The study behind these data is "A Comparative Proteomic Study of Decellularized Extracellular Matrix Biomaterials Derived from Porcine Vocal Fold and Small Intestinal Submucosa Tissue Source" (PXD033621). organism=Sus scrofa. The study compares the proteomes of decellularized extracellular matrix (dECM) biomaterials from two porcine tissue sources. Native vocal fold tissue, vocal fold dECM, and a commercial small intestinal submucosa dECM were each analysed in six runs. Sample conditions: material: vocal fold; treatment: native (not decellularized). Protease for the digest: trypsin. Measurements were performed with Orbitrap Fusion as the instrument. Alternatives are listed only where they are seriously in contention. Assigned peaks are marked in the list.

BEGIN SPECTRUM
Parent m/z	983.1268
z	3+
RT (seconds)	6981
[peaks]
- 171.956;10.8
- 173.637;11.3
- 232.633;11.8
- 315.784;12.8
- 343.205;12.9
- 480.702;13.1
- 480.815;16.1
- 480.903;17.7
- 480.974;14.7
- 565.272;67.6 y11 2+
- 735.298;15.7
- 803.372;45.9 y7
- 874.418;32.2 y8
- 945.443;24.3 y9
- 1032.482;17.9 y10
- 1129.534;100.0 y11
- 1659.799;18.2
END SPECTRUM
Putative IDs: {"SGENC[Carboxymethyl]LLYTHLPLDGFPSAAGPEALC[Carboxymethyl]R": "60%", "something else": "40%"}